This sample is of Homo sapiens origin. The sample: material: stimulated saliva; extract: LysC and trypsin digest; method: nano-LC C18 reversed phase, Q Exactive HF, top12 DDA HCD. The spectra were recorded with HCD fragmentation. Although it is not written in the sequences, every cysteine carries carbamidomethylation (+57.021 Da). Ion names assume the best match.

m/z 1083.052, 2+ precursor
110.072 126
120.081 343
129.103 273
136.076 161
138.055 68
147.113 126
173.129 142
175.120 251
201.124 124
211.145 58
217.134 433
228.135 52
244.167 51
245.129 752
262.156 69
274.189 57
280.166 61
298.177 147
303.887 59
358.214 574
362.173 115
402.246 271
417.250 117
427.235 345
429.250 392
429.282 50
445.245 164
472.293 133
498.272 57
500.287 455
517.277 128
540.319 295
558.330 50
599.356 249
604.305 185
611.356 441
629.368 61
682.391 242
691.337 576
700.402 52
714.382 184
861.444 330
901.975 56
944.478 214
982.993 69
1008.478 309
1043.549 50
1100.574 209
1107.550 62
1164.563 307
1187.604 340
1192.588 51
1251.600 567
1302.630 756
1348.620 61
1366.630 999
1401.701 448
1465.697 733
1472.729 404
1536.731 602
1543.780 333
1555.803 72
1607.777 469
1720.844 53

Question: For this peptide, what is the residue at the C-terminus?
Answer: Arginine, i.e. R.

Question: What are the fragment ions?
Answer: {"y1": 175.120, "y2": 274.189, "y3": 402.246, "y4": 517.277, "y5": 604.305, "y6": 691.337, "y8": 861.444, "y9": 1008.478, "y10": 1107.550, "y11": 1164.563, "y12": 1251.600, "y13": 1366.630, "y14": 1465.697, "y15": 1536.731, "y16": 1607.777, "y17": 1720.844, "y19++": 982.993, "b2": 201.124, "b3": 298.177, "b4": 445.245, "b5": 558.330, "b6": 629.368, "b7": 700.402, "y9-CH4SO": 944.478, "y10-CH4SO": 1043.549, "y11-CH4SO": 1100.574, "y12-CH4SO": 1187.604, "y13-CH4SO": 1302.630, "y13-H2O": 1348.620, "y14-CH4SO": 1401.701, "y15-CH4SO": 1472.729, "b3-H2O": 280.166, "b4-H2O": 427.235, "b5-H2O": 540.319, "b6-H2O": 611.356, "b7-H2O": 682.391, "b16-H2O": 1543.780, "a2": 173.129, "a4": 417.250, "LP internal": 211.145, "PF-CO internal": 217.134, "QV internal": 228.135, "PF internal": 245.129, "LPF internal": 358.214, "PFLA internal": 429.250, "PFLAA internal": 500.287, "PFLAAV internal": 599.356, "immonium F": 120.081}

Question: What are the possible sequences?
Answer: SLPFLAAVDSGVM[Oxidation]GISSDQVR (high, 99%)

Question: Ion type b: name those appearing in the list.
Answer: b2, b3, b4, b5, b6 and b7.

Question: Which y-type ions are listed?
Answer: y1, y2, y3, y4, y5, y6, y8, y9, y10, y11, y12, y13, y14, y15, y16, y17 and y19.

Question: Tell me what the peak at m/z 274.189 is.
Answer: Peak m/z 274.189 -> y2: the last 2 residues (VR), charge 1+.